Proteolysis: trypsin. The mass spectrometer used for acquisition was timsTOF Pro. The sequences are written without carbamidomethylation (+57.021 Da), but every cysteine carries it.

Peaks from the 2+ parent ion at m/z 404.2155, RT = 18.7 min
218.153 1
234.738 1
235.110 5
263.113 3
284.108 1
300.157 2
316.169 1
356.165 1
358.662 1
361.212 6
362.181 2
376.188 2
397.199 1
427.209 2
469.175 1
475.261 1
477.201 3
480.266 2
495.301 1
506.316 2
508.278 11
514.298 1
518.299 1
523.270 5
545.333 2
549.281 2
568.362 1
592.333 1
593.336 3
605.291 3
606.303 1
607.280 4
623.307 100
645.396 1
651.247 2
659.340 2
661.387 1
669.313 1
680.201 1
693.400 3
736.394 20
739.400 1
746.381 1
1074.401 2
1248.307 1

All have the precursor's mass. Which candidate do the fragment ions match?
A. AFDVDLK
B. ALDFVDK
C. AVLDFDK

Option B.

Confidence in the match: 0.95
Peak assignments: y3 +VDK (361.212), y4 +F (508.278), y5 +D (623.307), y6 +L (736.394), b3 +ALD (300.157), y5-H2O (605.291), internal-LDF (376.188), internal-LDFV (475.261), internal-DFVD (477.201)